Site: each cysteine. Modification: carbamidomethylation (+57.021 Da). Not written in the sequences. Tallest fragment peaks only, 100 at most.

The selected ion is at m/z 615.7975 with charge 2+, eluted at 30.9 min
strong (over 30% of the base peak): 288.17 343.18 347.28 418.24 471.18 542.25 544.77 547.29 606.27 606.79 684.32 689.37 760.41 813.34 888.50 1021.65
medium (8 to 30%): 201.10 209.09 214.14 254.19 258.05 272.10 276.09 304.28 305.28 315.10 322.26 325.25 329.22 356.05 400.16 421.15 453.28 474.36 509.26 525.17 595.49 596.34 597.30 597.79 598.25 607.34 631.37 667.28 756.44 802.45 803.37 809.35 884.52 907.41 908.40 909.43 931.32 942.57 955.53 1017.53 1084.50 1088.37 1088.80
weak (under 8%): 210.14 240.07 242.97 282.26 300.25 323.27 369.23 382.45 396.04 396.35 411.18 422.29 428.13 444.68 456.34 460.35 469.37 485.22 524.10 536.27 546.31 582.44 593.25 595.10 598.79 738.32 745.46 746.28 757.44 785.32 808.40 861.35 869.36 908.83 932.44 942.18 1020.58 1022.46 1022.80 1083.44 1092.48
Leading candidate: AAAEQAAAEAAEK, probability 99%
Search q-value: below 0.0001 | Taxon: Prymnesium parvum | Neutral mass: 1229.580 Da | Order not fixed by the main ion series: none
Peak labels: 214.14 [b3] | 276.09 [y2] | 315.10 [a4] | 325.25 [b4-H2O] | 329.22 [y3-H2O] | 343.18 [b4] | 347.28 [y3] | 418.24 [y4] | 453.28 [b5-H2O] | 471.18 [b5] | 509.26 [y10^2+] | 525.17 [b6-NH3] | 542.25 [b6] | 544.77 [y11^2+] | 547.29 [y5] | 596.34 [b7-NH3] | 606.79 [precursor-H2O^2+] | 667.28 [b8-NH3] | 684.32 [b8] | 689.37 [y7] | 760.41 [y8] | 813.34 [b9] | 884.52 [b10] | 888.50 [y9] | 955.53 [b11] | 1017.53 [y10] | 1084.50 [b12]

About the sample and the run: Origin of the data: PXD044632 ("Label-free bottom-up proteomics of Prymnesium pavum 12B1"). Biological source: Prymnesium parvum. Cleavage enzyme: trypsin. Instrument: Orbitrap Fusion; fragmentation: CID. Fragment m/z values are accurate only to about 0.5.